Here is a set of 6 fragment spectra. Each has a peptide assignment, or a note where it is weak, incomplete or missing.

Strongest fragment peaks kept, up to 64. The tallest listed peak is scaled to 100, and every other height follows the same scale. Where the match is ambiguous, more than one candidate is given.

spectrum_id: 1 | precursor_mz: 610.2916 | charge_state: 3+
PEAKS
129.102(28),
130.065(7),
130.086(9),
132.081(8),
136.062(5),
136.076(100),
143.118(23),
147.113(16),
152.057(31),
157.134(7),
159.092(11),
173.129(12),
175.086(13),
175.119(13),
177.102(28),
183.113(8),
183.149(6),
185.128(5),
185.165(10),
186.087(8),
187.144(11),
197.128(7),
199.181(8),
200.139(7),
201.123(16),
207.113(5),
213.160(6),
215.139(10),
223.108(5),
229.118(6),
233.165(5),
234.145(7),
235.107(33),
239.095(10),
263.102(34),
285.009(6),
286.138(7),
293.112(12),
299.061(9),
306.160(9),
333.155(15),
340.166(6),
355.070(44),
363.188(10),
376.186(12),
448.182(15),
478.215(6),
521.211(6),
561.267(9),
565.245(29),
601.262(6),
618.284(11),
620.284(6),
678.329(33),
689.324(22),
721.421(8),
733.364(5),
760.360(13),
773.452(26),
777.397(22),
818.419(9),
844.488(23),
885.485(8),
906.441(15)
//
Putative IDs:
1. (cam)-FQDLGAAYEVLSDSEK - 70%
Matched peaks:
y1-H2O	129.102
y1-NH3	130.086
immonium Y	136.076
y1	147.113
a1	177.102
int(DLG)	286.138
b2	333.155
y3	363.188
b3	448.182
y4	478.215
b4	561.267
y5	565.245
b5-NH3	601.262
b5	618.284
y6	678.329
b6	689.324
b7	760.360
y7	777.397
y8	906.441

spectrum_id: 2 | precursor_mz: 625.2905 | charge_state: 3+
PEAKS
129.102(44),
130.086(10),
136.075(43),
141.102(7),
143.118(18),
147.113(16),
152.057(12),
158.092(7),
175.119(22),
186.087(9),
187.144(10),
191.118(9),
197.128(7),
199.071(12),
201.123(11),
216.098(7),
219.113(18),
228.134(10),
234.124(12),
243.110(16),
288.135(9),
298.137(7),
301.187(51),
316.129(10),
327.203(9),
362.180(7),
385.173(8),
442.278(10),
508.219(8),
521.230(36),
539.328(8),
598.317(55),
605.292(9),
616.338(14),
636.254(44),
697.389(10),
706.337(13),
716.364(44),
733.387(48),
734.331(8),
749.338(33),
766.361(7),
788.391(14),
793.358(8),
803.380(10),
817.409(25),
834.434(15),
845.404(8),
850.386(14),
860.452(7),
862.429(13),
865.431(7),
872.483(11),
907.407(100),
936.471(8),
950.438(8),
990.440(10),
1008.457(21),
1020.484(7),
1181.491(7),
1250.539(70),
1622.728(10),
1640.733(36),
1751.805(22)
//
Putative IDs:
1. KGTDIM(cam)YTGTLDC(cam)WR - 40%
2. KGTD(cam)IMYTGTLDC(cam)WR - 10%
These differ only in where the modification sits.
Matched peaks under the best match:
immonium Y	136.075
y1-NH3	158.092
y1	175.119
b4-NH3	385.173
y3	521.230
y4	636.254
y5	749.338
y6	850.386
y7	907.407
y8-H2O	990.440
y8	1008.457

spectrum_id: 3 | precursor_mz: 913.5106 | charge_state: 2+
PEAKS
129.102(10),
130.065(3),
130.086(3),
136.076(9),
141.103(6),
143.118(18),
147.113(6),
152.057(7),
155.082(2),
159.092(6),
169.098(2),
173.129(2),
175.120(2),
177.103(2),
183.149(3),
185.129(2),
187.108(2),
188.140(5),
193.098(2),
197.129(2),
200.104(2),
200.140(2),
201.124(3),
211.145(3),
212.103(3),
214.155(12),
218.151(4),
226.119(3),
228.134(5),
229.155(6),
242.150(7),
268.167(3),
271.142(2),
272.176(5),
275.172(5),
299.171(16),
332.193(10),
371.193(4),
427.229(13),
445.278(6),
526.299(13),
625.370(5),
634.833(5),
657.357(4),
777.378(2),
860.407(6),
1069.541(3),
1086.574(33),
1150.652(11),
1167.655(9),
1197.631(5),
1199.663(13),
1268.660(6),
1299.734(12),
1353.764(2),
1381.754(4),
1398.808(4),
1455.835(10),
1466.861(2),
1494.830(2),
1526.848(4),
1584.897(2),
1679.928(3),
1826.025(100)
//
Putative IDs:
1. (cam)-ALESPERPFLAILGGAK - 70%
Matched peaks:
y1-H2O	129.102
y1-NH3	130.086
y1	147.113
y2-H2O	200.140
y2-NH3	201.124
a2	214.155
y2	218.151
int(LGG)	228.134
b2	242.150
y3	275.172
int(LGGA)	299.171
y4	332.193
b3	371.193
y5	445.278
b11 2+	634.833
b10	1197.631
b11	1268.660
a12	1353.764
b12	1381.754
y14	1455.835
b13	1494.830
y15	1584.897
b16	1679.928
prec	1826.025

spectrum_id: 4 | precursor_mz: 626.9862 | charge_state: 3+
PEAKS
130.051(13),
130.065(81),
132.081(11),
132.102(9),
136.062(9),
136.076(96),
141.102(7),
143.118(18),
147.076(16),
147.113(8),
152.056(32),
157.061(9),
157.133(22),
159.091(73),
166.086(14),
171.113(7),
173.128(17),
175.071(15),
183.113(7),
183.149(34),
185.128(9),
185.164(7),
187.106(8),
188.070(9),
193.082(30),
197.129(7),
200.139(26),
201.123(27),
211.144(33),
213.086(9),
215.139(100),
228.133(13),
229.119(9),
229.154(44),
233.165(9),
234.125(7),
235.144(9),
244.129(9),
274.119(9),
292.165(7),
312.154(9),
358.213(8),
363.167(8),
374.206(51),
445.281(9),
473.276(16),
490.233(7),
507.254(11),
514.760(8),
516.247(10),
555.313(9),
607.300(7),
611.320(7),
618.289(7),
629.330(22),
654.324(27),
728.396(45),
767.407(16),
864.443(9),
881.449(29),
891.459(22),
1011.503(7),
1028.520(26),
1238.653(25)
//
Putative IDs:
1. KYSQFINFPIYVWSS - 99%
Matched peaks:
immonium Y	136.076
immonium W	159.091
y2-H2O	175.071
y2	193.082
b2	292.165
int(FPI)	358.213
int(SQF)	363.167
int(PIY)	374.206
int(PIYV)	473.276
b4-NH3	490.233
b4	507.254
b8 2+	514.760
b10-NH3 2+	611.320
b5	654.324
b6	767.407
b7	881.449
b8	1028.520
b10	1238.653

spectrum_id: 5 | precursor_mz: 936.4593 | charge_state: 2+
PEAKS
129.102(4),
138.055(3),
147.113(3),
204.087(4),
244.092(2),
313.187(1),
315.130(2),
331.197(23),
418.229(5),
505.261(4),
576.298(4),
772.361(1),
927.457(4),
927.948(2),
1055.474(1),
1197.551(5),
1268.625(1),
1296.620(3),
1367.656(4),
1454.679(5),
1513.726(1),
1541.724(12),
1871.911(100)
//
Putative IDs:
1. (cam)-GEATAERPGEAAVASSPSK - 60%
2. GE(cam)ATAERPGEAAVASSPSK - 10%
These differ only in where the modification sits.
Matched peaks under the best match:
y1-H2O	129.102
y1	147.113
b2	244.092
y3-H2O	313.187
b3	315.130
y3	331.197
y4	418.229
y5	505.261
y6	576.298
b7	772.361
prec-H2O 2+	927.457
prec-NH3 2+	927.948
b10	1055.474
b12	1197.551
a13	1268.625
b13	1296.620
b14	1367.656
b15	1454.679
a16	1513.726
b16	1541.724
prec	1871.911

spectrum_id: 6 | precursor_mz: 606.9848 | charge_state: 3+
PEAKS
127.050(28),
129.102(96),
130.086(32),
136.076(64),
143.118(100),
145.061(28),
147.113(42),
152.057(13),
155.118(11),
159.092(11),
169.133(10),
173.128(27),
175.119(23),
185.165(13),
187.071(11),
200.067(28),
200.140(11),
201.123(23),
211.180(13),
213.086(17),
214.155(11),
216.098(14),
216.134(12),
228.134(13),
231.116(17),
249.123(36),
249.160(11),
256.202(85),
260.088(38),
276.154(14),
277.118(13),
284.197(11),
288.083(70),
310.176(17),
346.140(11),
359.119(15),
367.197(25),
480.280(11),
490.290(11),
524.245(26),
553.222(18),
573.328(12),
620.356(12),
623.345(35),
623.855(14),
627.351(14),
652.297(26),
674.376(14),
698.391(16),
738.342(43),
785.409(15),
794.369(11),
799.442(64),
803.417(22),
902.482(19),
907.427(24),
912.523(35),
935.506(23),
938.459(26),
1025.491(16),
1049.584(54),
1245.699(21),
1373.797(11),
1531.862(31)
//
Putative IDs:
1. (cam)-DDASKPVHLTAFLGYK - 65%
Matched peaks:
y1-H2O	129.102
y1-NH3	130.086
immonium Y	136.076
a1	145.061
y1	147.113
a2	260.088
b2	288.083
y2	310.176
b3	359.119
y3	367.197
y4	480.280
y5	627.351
y6	698.391
y7	799.442
b8	907.427
y8	912.523
y9	1049.584
y11	1245.699
y12	1373.797
y14	1531.862

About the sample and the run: Derived from Mus musculus. For digestion, trypsin was used. Which instrument? timsTOF. Charge deconvolution was applied to those fragments whose charge was readable.